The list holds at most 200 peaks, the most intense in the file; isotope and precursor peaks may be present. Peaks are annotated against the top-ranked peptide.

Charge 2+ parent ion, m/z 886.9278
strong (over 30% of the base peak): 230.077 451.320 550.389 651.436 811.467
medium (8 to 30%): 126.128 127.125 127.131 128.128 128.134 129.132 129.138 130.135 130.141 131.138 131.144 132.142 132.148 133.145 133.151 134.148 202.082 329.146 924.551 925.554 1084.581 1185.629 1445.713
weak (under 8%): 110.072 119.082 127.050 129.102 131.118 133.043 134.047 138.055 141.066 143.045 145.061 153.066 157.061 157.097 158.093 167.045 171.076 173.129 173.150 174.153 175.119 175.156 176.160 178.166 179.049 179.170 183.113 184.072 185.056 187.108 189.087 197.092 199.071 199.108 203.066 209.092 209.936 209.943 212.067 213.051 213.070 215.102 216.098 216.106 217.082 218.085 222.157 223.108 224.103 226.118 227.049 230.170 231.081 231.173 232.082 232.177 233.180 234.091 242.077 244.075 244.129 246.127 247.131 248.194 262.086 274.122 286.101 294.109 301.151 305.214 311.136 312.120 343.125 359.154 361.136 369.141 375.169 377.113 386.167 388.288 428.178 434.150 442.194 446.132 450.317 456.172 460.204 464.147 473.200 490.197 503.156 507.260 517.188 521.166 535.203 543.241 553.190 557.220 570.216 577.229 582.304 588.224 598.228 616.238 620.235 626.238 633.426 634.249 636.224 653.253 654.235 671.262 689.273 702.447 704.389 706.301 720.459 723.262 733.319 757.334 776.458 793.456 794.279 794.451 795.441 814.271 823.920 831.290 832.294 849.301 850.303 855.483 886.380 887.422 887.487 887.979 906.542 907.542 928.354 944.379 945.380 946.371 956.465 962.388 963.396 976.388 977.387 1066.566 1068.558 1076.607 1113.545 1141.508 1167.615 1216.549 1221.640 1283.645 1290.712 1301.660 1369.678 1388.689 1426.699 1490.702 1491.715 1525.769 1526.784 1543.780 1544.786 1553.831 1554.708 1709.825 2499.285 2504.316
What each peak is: 451.32 y1, 550.39 y2, 651.44 y3, 811.47 y4, 924.55 y5, 1084.58 y6, 1185.63 y7, 1543.78 y11, 230.08 b2, 329.15 b3, 386.17 b4, 473.20 b5, 588.22 b6, 689.27 b7, 849.30 b8, 962.39 b9, 633.43 y3-18, 793.46 y4-18, 906.54 y5-18, 1066.57 y6-18, 1167.62 y7-18, 1369.68 y9-18, 1426.70 y10-18, 1525.77 y11-18, 212.07 b2-18, 213.05 b2-17, 311.14 b3-18, 312.12 b3-17, 369.14 b4-17, 456.17 b5-17, 570.22 b6-18, 671.26 b7-18, 831.29 b8-18, 944.38 b9-18, 202.08 a2, 301.15 a3, 127.05 GS-18 internal, 129.10 VG-28 internal, 145.06 GS internal, 157.10 VG internal, 185.06 SD-18 internal, 187.11 DV-28 internal, 189.09 DT-28 internal, 199.07 DT-18 internal, 203.07 SD internal, 215.10 DV internal, 217.08 DT internal, 226.12 VGS-18 internal, 234.09 TC(+57.02)-28 internal, 244.08 TC(+57.02)-18 internal, 244.13 VGS internal, 246.13 C(+57.02)L-28 internal, 262.09 TC(+57.02) internal, 274.12 C(+57.02)L internal, 359.15 DVGS internal, 361.14 GSDT internal, 375.17 TC(+57.02)L internal, 377.11 DTC(+57.02) internal, 434.15 C(+57.02)LC(+57.02) internal, 464.15 SDTC(+57.02) internal, 490.20 DTC(+57.02)L internal, 535.20 TC(+57.02)LC(+57.02) internal, 133.04 C(cam) immonium, 305.21 cleaved tag, 126.13 tag reporter, 127.13 tag reporter, 127.13 tag reporter, 128.13 tag reporter, 128.13 tag reporter, 129.13 tag reporter, 129.14 tag reporter, 130.14 tag reporter, 130.14 tag reporter, 131.14 tag reporter, 131.14 tag reporter, 132.14 tag reporter, 132.15 tag reporter, 133.15 tag reporter, 133.15 tag reporter, 134.15 tag reporter, 134.05 C(cam) immonium 13C, 213.07 b2-18 13C, 216.11 DV internal 13C, 218.09 DT internal 13C, 231.08 b2 13C, 232.08 b2 13C2, 247.13 C(+57.02)L-28 internal 13C, 850.30 b8 13C, 907.54 y5-18 13C, 1526.78 y11-18 13C, 1544.79 y11 13C
Call: NDVGSDTC(+57.02)LC(+57.02)TVK(+304.21) - 0.99
PTMs: carbamidomethylation on C8, carbamidomethylation on C10 and a TMTpro tag on K13
Chemical formula: C65[13C]7H122N18[15N]2O27S2
Calculated monoisotopic mass: 1771.8405 Da
Backbone bonds with an ion: 11 of 12
Taxon: Python bivittatus
Order not fixed by the main ion series: N1-D2

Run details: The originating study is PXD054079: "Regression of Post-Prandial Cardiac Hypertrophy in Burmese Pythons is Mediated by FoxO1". Taxon: Python bivittatus. Conditions of this sample: material: heart ventricle tissue; mixed: pooled feeding timepoints (TMT multiplex). The protein sample was treated with trypsin for digestion. These spectra were measured on Q Exactive HF-X. Fragment m/z values are singly charged equivalents where a charge could be assigned, and as recorded otherwise.